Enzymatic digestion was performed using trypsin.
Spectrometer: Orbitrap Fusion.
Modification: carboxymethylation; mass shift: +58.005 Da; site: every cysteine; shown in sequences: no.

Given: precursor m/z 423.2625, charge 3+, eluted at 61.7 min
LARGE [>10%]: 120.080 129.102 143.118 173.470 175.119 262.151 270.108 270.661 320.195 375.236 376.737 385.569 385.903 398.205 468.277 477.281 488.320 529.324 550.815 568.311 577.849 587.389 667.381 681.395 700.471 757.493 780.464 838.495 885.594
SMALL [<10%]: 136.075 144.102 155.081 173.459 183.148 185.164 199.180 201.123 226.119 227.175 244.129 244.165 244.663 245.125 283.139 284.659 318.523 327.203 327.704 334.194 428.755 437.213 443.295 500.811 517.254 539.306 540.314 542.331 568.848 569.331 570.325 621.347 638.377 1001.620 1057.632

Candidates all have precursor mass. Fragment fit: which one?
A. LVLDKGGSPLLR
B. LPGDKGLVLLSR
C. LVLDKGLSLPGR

It is B, LPGDKGLVLLSR. Count the b and y ions that match: 2 for A, 18 for B and 2 for C.

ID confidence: 99%
Peak assignments:
155.081: internal-PG
175.119: y1
183.148: a2
199.180: internal-LL-CO
201.123: internal-LS
227.175: internal-LL
244.129: internal-DK
244.663: y4(2+)
245.125: y2-NH3
262.151: y2
270.108: internal-PGD
284.659: b6(2+)
375.236: y3
385.569: y11(3+)
385.903: y11(3+)+i
398.205: internal-PGDK
443.295: y8(2+)
488.320: y4
500.811: y9(2+)
529.324: y10(2+)
540.314: a6
568.311: b6
568.848: y11-H2O(2+)
569.331: y11-NH3(2+)
577.849: y11(2+)
587.389: y5
681.395: b7
700.471: y6
757.493: y7
780.464: b8
885.594: y8
1057.632: y10